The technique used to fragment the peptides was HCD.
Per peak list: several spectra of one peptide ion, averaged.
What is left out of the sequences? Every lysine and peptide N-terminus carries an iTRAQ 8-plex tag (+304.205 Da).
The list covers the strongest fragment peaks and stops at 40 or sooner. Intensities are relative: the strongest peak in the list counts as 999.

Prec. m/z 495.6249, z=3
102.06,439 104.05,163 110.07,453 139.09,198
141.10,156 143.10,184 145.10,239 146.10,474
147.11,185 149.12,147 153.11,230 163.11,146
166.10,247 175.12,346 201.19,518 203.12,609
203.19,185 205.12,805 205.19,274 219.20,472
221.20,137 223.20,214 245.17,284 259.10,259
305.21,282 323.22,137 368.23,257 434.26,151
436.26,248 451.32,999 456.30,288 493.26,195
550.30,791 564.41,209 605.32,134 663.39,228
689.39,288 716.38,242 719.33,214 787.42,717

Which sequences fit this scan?
1. MNIEELK [firm, 99%]

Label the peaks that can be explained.
451.32 is y1+ | 564.41 is y2+ | 436.26 is b1+ | 550.30 is b2+ | 663.39 is b3+ | 102.06 is imm. E | 104.05 is imm. M | 305.21 is whole tag

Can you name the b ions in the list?
b1, b2 and b3.

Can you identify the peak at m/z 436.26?
m/z 436.26 = b1+; the first residue (M), charge 1+.